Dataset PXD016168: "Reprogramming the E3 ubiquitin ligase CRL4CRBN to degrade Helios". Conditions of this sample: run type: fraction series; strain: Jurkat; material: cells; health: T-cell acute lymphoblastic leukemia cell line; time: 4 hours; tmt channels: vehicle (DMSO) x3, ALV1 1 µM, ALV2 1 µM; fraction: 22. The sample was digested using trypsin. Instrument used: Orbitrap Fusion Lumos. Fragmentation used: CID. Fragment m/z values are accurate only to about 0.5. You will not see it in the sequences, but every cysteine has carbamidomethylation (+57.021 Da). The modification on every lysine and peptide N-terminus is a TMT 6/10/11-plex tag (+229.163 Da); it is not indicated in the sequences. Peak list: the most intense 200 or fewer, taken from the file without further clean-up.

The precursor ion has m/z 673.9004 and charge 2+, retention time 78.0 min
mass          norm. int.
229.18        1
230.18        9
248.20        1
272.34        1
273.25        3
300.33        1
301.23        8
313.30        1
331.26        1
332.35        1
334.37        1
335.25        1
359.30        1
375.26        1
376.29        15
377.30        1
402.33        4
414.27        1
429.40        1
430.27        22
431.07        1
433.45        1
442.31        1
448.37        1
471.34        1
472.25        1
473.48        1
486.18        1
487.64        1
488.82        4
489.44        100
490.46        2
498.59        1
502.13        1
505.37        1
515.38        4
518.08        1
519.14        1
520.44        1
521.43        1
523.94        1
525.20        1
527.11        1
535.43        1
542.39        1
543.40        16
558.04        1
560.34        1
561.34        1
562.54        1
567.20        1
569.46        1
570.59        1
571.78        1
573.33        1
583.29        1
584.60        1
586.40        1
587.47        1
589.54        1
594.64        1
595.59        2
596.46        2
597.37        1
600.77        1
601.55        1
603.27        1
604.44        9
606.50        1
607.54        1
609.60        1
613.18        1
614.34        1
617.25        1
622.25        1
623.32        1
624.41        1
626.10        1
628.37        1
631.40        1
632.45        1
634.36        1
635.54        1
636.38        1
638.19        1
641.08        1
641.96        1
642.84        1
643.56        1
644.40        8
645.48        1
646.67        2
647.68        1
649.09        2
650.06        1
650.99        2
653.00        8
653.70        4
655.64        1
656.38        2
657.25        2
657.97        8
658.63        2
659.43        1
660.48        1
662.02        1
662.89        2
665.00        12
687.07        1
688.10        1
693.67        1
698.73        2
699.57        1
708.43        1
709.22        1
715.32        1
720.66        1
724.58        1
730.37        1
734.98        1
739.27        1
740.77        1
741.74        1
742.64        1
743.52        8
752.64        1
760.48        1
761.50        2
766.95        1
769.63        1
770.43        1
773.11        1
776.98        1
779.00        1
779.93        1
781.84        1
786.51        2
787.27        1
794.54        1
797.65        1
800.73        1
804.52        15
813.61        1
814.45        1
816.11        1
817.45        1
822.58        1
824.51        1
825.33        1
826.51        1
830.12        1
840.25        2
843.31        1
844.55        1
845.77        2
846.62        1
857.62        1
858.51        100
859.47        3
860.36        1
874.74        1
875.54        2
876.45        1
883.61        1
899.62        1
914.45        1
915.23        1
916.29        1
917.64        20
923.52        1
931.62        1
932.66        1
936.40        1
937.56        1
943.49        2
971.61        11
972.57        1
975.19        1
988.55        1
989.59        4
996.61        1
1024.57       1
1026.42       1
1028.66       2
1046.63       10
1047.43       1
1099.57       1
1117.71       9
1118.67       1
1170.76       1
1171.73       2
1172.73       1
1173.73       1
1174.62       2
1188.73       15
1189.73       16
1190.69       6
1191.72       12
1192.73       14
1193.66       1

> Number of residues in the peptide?
The peptide is 8 residues long.

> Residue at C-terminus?
That is lysine (K).

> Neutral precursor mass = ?
Taking the proton mass 1.00728 off the m/z and then multiplying by 2 gives 1345.786 Da.

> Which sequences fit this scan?
AELEADLK
Match confidence: almost certain, 99%

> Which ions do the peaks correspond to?
a1: 273.25
b1: 301.23
y1: 376.29
y1+i: 377.30
a2: 402.33
b2: 430.27
b2+i: 431.07
y2: 489.44
y2+i: 490.46
a3: 515.38
b3: 543.40
y3: 604.44
a4: 644.40
parent-18^2: 665.00
b5: 743.52
y5-18: 786.51
y5: 804.52
b6: 858.51
b6+i: 859.47
y6: 917.64
a7: 943.49
b7: 971.61
b7+i: 972.57
y7: 1046.63